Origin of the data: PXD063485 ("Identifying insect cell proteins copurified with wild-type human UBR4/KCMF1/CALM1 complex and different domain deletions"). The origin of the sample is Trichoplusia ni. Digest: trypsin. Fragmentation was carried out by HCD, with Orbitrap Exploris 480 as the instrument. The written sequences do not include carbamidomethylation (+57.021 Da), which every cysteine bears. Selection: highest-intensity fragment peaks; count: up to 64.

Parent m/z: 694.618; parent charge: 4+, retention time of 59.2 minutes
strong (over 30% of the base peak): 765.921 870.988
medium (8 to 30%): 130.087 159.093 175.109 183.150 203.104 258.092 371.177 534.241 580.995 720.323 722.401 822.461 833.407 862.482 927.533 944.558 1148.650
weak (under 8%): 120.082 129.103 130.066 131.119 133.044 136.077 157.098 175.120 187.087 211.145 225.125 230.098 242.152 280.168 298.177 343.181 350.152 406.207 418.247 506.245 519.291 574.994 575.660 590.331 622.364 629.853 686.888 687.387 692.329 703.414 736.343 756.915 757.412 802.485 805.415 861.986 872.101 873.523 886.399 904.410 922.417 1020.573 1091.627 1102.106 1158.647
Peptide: TTPCIYWLPLSAETIAIKEEQRR
Match confidence: secure, 99%
Modified residues: only the fixed ones
Calculated monoisotopic mass: 2774.4425 Da
Explained intensity: 75%
Bonds covered: 12 of 22
From protein: Venom dipeptidyl peptidase 4 (LOC113501552, A0A7E5WD01)
Species: Trichoplusia ni
Order not shown by the fragments: P3-C4, T14-R22
Peak identities: 133.044 = imm C(cam); 136.077 = imm Y; 159.093 = imm W; 175.109 = a2; 175.120 = y1; 183.150 = int(LP-28); 203.104 = b2; 211.145 = int(LP); 230.098 = int(PC-28); 258.092 = int(PC); 280.168 = int(PLS-18); 298.177 = int(PLS); 350.152 = int(YW); 371.177 = int(PCI); 534.241 = int(PCIY); 580.995 = y15^3; 622.364 = y10^2; 686.888 = y11^2; 687.387 = y11^2 13C; 720.323 = int(PCIYW); 722.401 = y12^2; 736.343 = b6; 756.915 = y13-18^2; 757.412 = y13-17^2; 765.921 = y13^2; 822.461 = y14^2; 833.407 = int(PCIYWL); 861.986 = y15-18^2; 862.482 = y15-17^2; 870.988 = y15^2; 904.410 = b7-18; 922.417 = b7; 927.533 = y16^2; 1020.573 = y17^2; 1102.106 = y18^2; 1158.647 = y19^2